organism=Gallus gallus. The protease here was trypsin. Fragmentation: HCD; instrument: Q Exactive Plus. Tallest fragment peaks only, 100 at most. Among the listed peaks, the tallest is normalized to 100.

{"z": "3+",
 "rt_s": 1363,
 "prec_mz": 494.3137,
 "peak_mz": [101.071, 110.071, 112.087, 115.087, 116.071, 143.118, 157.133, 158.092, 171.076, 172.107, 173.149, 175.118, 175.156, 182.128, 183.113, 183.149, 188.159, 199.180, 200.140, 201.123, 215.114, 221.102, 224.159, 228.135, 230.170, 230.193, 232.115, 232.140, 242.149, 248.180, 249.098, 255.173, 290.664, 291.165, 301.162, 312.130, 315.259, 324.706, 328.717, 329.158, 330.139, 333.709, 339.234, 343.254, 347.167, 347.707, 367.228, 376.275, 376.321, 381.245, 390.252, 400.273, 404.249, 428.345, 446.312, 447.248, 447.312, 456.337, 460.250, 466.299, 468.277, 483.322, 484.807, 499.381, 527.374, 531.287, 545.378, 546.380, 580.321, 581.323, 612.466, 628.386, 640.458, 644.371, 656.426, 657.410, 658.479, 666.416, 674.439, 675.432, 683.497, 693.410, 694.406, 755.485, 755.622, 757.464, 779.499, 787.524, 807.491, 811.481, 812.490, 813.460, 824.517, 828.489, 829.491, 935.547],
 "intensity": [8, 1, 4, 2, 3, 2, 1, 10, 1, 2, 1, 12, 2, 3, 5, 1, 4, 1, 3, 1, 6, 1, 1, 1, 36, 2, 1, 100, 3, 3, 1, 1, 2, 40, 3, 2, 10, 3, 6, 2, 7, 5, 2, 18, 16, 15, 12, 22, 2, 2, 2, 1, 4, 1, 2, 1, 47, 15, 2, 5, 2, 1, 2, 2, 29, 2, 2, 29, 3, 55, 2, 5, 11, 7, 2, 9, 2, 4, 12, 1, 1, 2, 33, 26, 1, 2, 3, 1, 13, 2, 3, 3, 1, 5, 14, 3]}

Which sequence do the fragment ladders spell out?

Precursor m/z 494.3137 at 3+ works out to 1479.919 Da neutral mass.

Start at 19.018 (water plus a proton) and follow the y series from the C-terminus:
y1 376.275: +357.257 = K(+229.16)
y2 447.312: +71.037 = A
y3 546.380: +99.068 = V
y4 674.439: +128.059 = Q
y5 787.524: +113.085 = L/I
Gap between the last y ion and the whole peptide (MH+): 693.40 = a stretch that the mass alone does not identify

b ladder as read from the N-terminus, with a proton (1.007) as the base:
b1 367.228: +366.221 = H with the terminal +229.16
b2 466.299: +99.071 = V
b3 581.323: +115.024 = D
b4 694.406: +113.083 = L/I
b5 807.491: +113.085 = L/I
b6 935.547: +128.056 = Q
What remains between the final b ion and the whole peptide (MH+, less water)? 527.37 = a stretch that the mass alone does not identify

The sequence assigned to this spectrum is [TMT6plex]-HVDLLQVAK[TMT6plex], and its computed mass is 1479.918 Da. Note that the steps do not separate L from I.

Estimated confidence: 0.99
Annotation: 101.07 (Q immonium), 110.07 (H immonium), 224.16 (y_2++), 230.17 (tag ion), 291.17 (b_3++), 339.23 (a_1), 347.71 (b_4++), 367.23 (b_1), 376.28 (y_1), 404.25 (b_5++), 447.31 (y_2), 466.30 (b_2), 468.28 (b_6++), 546.38 (y_3), 581.32 (b_3), 656.43 (y_4-H2O), 657.41 (y_4-NH3), 666.42 (a_4), 674.44 (y_4), 694.41 (b_4), 779.50 (a_5), 787.52 (y_5), 807.49 (b_5), 935.55 (b_6)